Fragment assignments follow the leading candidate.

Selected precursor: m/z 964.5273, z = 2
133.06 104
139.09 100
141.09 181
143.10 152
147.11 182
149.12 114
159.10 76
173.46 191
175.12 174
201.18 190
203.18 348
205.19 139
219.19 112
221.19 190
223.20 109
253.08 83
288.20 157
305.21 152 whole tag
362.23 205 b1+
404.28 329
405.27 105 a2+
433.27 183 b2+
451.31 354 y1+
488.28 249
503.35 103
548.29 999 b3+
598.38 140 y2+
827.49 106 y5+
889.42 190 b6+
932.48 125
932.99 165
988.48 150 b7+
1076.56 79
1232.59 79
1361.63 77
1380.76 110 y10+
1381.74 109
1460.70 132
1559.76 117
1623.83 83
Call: [iTRAQ8plex]-GADPEDVITGAFK[iTRAQ8plex]
ID confidence: 99%
Not ruled out: nothing close
Modified residues: an iTRAQ 8-plex tag on the N-terminus and an iTRAQ 8-plex tag on K13
Error: -5.8 ppm
Bonds covered: 8 of 12
Measured neutral mass: 1927.040 Da

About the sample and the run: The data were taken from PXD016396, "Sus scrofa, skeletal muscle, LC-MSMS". The biological material was derived from Sus scrofa domesticus. Proteins were cut into peptides with trypsin. Acquisition details: instrument Orbitrap Fusion, fragmentation HCD.